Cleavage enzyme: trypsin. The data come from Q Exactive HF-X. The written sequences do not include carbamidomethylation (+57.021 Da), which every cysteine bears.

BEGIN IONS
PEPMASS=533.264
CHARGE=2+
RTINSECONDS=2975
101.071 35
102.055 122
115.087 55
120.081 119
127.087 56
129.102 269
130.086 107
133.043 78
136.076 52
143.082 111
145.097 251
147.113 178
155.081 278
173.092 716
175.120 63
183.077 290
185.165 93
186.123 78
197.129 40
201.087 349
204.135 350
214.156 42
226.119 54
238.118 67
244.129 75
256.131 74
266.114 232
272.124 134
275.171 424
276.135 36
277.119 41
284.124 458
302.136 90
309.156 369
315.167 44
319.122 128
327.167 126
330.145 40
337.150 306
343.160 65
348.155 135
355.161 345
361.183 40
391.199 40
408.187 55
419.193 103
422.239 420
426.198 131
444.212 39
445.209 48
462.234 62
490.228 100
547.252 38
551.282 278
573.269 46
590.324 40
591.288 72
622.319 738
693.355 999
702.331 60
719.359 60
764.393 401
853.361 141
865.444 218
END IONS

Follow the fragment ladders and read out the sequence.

The precursor is at m/z 533.264, its charge is 2+, and its neutral mass is 1064.513 Da.

y ladder, starting at 19.018 for water plus a proton, read from the C-terminus:
y1 147.113: +128.095 = K
y2 204.135: +57.022 = G
y3 275.171: +71.036 = A
y4 422.239: +147.068 = F
y5 551.282: +129.043 = E
y6 622.319: +71.037 = A
y7 693.355: +71.036 = A
y8 764.393: +71.038 = A
y9 865.444: +101.051 = T
Step from the final y ion to the whole peptide (MH+): 200.08 = a gap (could be A + E, in either order)

Series: b; read from: N-terminus; start: a proton (1.007):
b2 201.087: +200.080 = a gap (could be A + E, in either order)
b3 302.136: +101.049 = T
b5 444.212: +142.076 = perhaps A + A

These steps get as far as [gap 200.080]TAAAEFAGK, leaving the gaps open.

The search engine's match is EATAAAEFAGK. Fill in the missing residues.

200.080 Da is EA, whose residues add up to 200.080.
The whole peptide comes to 1064.514 Da, against 1064.513 measured.

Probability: 99%
Peak labels:
mz,ion
102.06,a1
115.09,int(AA-CO)
120.08,imm F
129.10,y1-H2O
130.09,y1-NH3
143.08,int(AA)
147.11,y1
173.09,a2
183.08,b2-H2O
186.12,y2-H2O
201.09,b2
204.14,y2
226.12,int(ATA-H2O)
244.13,int(ATA)
272.12,int(AAE)
275.17,y3
276.14,int(FAG)
277.12,int(EF)
284.12,b3-H2O
302.14,b3
315.17,int(ATAA)
330.15,int(AEF-H2O)
343.16,int(AAAE)
348.16,int(AEF)
355.16,b4-H2O
419.19,int(AAEF)
422.24,y4
426.20,b5-H2O
444.21,b5
551.28,y5
622.32,y6
693.36,y7
764.39,y8
865.44,y9